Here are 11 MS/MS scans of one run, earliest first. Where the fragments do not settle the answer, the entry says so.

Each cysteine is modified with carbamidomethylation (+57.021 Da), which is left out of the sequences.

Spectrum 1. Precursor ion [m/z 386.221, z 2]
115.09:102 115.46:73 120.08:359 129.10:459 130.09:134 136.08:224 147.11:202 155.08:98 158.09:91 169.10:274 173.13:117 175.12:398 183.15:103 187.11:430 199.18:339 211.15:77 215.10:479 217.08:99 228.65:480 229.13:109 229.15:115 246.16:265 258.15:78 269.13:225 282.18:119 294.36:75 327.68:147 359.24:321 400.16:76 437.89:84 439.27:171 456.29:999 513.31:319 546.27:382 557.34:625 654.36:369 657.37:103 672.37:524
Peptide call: VDTPLAR - 99%
Modified residues: none; Calculated monoisotopic mass: 770.4287 Da; Bonds covered: 6 of 6; Protein match: Glutathione hydrolase 6 (GGT6, Q6P531)
Peak labels:
158.09	y1-NH3+
175.12	y1+
183.15	int(PL-CO)
187.11	a2+
211.15	int(PL)
215.10	b2+
217.08	int(DT)
228.65	y4++
229.13	y2-NH3+
246.16	y2+
282.18	int(PLA)
327.68	y6-H2O++
359.24	y3+
456.29	y4+
557.34	y5+
654.36	y6-H2O+
672.37	y6+

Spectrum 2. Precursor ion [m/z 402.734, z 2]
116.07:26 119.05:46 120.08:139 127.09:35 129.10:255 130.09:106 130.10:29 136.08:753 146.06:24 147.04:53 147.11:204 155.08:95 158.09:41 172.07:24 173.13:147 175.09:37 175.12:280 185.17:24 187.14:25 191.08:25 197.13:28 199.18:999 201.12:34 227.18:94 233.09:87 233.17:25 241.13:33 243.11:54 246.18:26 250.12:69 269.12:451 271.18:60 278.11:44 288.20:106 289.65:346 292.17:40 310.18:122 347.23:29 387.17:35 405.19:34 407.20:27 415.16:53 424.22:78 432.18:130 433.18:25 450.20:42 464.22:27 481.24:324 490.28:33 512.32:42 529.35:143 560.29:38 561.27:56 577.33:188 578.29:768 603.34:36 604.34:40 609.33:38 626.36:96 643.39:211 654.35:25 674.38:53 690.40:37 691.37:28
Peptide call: LIPGNYK - 99%
Modified residues: none; Calculated monoisotopic mass: 803.4541 Da; Bonds covered: 5 of 6; Protein match: Carboxypeptidase E (CPE, P16870)
Peak labels:
127.09	int(PG-CO)
129.10	y1-H2O+
130.09	y1-NH3+
136.08	Y immonium
147.11	y1+
155.08	int(PG)
172.07	int(GN)
199.18	a2+
227.18	b2+
250.12	int(NY-CO)
269.12	int(PGN)
278.11	int(NY)
289.65	y5++
292.17	y2-H2O+
310.18	y2+
407.20	y3-NH3+
424.22	y3+
464.22	y4-NH3+
481.24	y4+
561.27	y5-NH3+
578.29	y5+

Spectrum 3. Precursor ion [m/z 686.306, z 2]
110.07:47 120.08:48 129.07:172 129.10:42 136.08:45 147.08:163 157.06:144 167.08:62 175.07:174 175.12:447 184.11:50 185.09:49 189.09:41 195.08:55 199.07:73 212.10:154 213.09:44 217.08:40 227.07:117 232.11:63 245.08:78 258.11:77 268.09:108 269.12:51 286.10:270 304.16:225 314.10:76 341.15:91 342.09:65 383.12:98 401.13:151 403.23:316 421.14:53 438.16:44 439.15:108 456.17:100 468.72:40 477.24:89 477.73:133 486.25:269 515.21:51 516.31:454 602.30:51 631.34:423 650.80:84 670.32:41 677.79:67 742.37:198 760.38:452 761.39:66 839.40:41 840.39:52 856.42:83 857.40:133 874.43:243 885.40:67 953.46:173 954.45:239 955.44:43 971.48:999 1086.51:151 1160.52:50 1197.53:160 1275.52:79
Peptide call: SSE(-h2o)DPNEDIVER - 85%
Modified residues: dehydration on E3; Calculated monoisotopic mass: 1370.5950 Da; Bonds covered: 10 of 11; Protein match: Immunoglobulin J chain (JCHAIN, P01591)
Peak labels:
147.08	a2+
157.06	b2-H2O+
175.07	b2+
175.12	y1+
184.11	int(PN-CO)
185.09	int(DP-CO)
199.07	int(SE(-h2o))
212.10	int(PN)
213.09	int(DP)
217.08	int(ED-CO)
227.07	int(E(-h2o)D)
245.08	int(ED)
258.11	a3+
268.09	b3-H2O+
286.10	b3+
304.16	y2+
314.10	int(SE(-h2o)D)
341.15	int(PNE)
383.12	b4-H2O+
401.13	b4+
403.23	y3+
438.16	int(E(-h2o)DPN)
456.17	int(DPNE)
477.24	y8-H2O++
477.73	y8-NH3++
486.25	y8++
516.31	y4+
631.34	y5+
677.79	p-NH3++
742.37	y6-H2O+
760.38	y6+
856.42	y7-H2O+
857.40	y7-NH3+
874.43	y7+
953.46	y8-H2O+
954.45	y8-NH3+
971.48	y8+
1086.51	y9+
1197.53	y10+

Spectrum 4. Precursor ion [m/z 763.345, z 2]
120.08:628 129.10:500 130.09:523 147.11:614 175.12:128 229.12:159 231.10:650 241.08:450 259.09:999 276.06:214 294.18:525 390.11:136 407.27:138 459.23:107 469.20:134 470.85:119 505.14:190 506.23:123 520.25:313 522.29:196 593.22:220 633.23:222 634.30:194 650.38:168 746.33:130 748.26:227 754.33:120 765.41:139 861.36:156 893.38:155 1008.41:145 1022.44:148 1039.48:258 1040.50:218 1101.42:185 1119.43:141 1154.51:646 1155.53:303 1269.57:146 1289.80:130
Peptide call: EEIDCNDKDLFK - 99%
Modified residues: only the fixed ones; Calculated monoisotopic mass: 1524.6766 Da; Bonds covered: 9 of 11; Protein match: Kininogen-1 (KNG1, P01042)
Peak labels:
120.08	F immonium
129.10	y1-H2O+
130.09	y1-NH3+
147.11	y1+
229.12	int(ID)
231.10	a2+
241.08	b2-H2O+
259.09	b2+
276.06	int(DC)
294.18	y2+
390.11	int(DCN)
407.27	y3+
469.20	b4-H2O+
505.14	int(DCND)
520.25	y8++
522.29	y4+
634.30	y10++
650.38	y5+
754.33	p-H2O++
765.41	y6+
1022.44	y8-NH3+
1039.48	y8+
1101.42	b9-H2O+
1119.43	b9+
1154.51	y9+

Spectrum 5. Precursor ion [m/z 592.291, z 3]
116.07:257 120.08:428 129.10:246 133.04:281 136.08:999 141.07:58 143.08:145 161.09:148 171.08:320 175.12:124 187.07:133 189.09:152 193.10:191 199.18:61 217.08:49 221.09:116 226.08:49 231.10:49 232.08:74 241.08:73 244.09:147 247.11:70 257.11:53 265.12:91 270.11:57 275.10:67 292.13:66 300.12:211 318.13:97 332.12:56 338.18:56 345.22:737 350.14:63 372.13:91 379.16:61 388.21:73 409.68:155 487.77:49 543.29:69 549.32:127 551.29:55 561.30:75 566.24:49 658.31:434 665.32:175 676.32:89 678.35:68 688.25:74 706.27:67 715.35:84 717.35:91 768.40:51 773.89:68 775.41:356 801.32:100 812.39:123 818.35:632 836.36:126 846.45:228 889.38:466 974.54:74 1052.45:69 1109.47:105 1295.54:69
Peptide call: GQ(-nh3)ESSTDIKAPEGFAVR - 65%
Peak labels:
120.08	F immonium
141.07	a2+
175.12	y1+
270.11	a3+
345.22	y3+
388.21	y7++
487.77	y9++
549.32	y5+
678.35	y6+
775.41	y7+
801.32	b8+
846.45	y8+
974.54	y9+

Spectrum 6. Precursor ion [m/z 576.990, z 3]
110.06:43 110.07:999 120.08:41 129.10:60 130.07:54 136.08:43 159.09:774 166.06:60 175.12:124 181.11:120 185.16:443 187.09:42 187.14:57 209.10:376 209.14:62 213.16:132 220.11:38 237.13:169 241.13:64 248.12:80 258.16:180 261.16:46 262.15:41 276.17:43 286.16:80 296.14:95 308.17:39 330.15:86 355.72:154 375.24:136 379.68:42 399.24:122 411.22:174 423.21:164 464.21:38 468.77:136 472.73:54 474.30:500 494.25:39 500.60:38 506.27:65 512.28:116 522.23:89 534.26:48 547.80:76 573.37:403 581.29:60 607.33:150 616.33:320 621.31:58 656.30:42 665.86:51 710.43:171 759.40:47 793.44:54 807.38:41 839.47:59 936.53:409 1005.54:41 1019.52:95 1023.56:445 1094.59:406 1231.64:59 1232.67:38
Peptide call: LVWVHASPEHVVVTR - 99%
Modified residues: none; Calculated monoisotopic mass: 1727.9471 Da; Bonds covered: 13 of 14; Protein match: Inter-alpha-trypsin inhibitor heavy chain H4 (ITIH4, Q14624)
Peak labels:
110.07	H immonium
159.09	W immonium
175.12	y1+
181.11	int(HA-CO)
185.16	a2+
209.10	int(HA)
209.14	int(VH-CO)
213.16	b2+
237.13	int(VH)
258.16	int(VW-CO)
276.17	y2+
286.16	int(VW)
296.14	int(HAS)
308.17	int(VHA)
355.72	y6++
375.24	y3+
399.24	b3+
423.21	int(WVH)
468.77	y8++
474.30	y4+
494.25	int(WVHA)
506.27	y13+++
512.28	y9++
547.80	y10++
573.37	y5+
607.33	y11-H2O++
616.33	y11++
665.86	y12++
710.43	y6+
793.44	b7+
839.47	y7+
936.53	y8+
1005.54	y9-H2O+
1019.52	b9+
1023.56	y9+
1094.59	y10+
1231.64	y11+

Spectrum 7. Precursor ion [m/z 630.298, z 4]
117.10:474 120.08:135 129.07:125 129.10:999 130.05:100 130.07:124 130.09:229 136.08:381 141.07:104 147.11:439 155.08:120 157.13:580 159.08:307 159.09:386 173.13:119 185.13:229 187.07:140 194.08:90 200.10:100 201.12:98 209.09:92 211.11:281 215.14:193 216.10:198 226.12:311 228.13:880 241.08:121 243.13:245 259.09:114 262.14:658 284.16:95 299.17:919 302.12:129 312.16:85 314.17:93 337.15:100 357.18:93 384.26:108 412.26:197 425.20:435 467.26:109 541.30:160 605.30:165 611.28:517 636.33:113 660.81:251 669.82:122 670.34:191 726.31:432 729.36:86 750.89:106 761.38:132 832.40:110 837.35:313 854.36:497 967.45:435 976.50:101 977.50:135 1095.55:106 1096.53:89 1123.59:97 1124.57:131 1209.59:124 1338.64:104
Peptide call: VQALEEANN(-nh3)DLENKIQDWYDK - 45%; or VQALEEAN(-nh3)NDLENKIQDWYDK - 25%
These differ only in where the modification sits.
Peak labels, taking the likeliest candidate:
129.10	y1-H2O+
130.09	y1-NH3+
136.08	Y immonium
147.11	y1+
157.13	int(AL-CO)
159.09	W immonium
185.13	int(AL)
200.10	int(QA)
211.11	b2-NH3+
215.14	int(LE-CO)
228.13	b2+
241.08	int(EE-H2O)
243.13	int(LE)
259.09	int(EE)
262.14	y2+
299.17	b3+
302.12	int(DW)
314.17	int(ALE)
357.18	int(LEN)
384.26	a4+
412.26	b4+
425.20	y3+
541.30	b5+
605.30	y9++
611.28	y4+
660.81	y10-H2O++
669.82	y10++
670.34	b6+
726.31	y5+
837.35	y6-NH3+
854.36	y6+
967.45	y7+
1095.55	y8+
1209.59	y9+
1338.64	y10+

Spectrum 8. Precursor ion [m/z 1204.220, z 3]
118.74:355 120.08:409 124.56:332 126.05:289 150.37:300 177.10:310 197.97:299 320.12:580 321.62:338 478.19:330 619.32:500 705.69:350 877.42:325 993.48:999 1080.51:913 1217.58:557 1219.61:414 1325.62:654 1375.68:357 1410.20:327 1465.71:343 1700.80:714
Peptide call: GFN(deam)ASWQAVTGGCGGIFQAPSGEIHSPNYPSPYR - 60%
Peak labels:
120.08	F immonium
177.10	a2+
320.12	b3+
478.19	b5+
619.32	y5+
877.42	y16-H2O++
993.48	y8+
1080.51	y9+
1217.58	y10+
1700.80	y15+

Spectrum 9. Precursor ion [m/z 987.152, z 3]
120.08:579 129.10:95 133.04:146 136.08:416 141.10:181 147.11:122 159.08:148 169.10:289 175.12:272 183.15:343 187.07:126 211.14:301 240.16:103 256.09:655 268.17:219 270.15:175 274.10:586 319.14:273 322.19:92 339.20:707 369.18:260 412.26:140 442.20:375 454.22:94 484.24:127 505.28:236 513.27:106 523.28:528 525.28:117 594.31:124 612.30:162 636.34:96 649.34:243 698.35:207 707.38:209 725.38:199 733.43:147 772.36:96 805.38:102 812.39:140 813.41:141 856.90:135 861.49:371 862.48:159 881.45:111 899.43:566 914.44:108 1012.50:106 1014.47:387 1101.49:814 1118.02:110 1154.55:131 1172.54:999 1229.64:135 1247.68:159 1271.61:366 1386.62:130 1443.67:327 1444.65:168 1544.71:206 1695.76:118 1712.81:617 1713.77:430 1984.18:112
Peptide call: N(deam)ASLPLGAPSPLQPATGDVASDSYNNVFR - 95%
Modified residues: deamidation on N1; Calculated monoisotopic mass: 2958.4359 Da; Bonds covered: 17 of 28; Protein match: Klotho (KL, Q9UEF7)
Peak labels:
120.08	F immonium
136.08	Y immonium
141.10	int(AP-CO)
159.08	a2+
169.10	int(AP)
175.12	y1+
183.15	int(LP-CO)
187.07	b2+
211.14	int(LP)
256.09	b3-H2O+
268.17	int(PLG)
270.15	int(PAT)
274.10	b3+
322.19	y2+
339.20	int(PLQ)
369.18	b4-H2O+
442.20	int(PATGD)
484.24	b5+
636.34	b7-H2O+
649.34	y5+
707.38	b8-H2O+
725.38	b8+
812.39	y6+
856.90	y16++
899.43	y7+
1014.47	y8+
1101.49	y9+
1118.02	y21++
1172.54	y10+
1229.64	b13-H2O+
1247.68	b13+
1271.61	y11+
1386.62	y12+
1443.67	y13+
1544.71	y14+
1695.76	y16-NH3+
1712.81	y16+

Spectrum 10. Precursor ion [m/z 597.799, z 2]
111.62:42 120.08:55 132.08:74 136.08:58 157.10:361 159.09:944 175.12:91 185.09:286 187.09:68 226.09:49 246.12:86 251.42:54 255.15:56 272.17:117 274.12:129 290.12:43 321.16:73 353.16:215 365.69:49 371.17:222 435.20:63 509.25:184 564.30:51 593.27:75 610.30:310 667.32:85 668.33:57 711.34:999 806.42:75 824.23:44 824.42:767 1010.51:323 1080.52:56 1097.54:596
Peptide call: PSWLTTGNYR - 99%
Modified residues: none; Calculated monoisotopic mass: 1193.5829 Da; Bonds covered: 7 of 9; Protein match: Ganglioside GM2 activator (GM2A, P17900)
Peak labels:
136.08	Y immonium
157.10	a2+
159.09	W immonium
175.12	y1+
185.09	b2+
246.12	int(SW-CO)
274.12	int(SW)
321.16	y2-NH3+
353.16	b3-H2O+
371.17	b3+
435.20	y3-NH3+
509.25	y4+
593.27	y5-NH3+
610.30	y5+
711.34	y6+
806.42	y7-H2O+
824.42	y7+
1010.51	y8+
1080.52	y9-NH3+
1097.54	y9+

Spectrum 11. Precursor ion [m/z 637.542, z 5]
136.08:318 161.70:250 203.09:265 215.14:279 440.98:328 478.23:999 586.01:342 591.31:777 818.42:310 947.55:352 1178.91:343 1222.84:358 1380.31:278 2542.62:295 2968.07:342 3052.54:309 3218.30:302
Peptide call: ELLLHLIDYLVTSDGKDPEITNLIN(deam)STR - 55%
Peak labels:
136.08	Y immonium
215.14	a2+
478.23	y4+
591.31	y5+
818.42	y7+
947.55	b8+

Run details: The sample comes from Homo sapiens. Immunoprecipitation with anti-THP+EHP antibody; urea denaturation, TCEP reduction, chloroacetamide alkylation, PNGase F deglycosylation, trypsin/LysC or chymotrypsin digestion, C18 cleanup; Orbitrap Fusion Lumos (CID or EThcD) or Exploris 480 with FAIMS. Conditions of this sample: material: urine; method: Orbitrap Exploris 480, FAIMS 3 compensation voltages, 180 min gradient. enzyme=trypsin. Method used for fragmentation: HCD.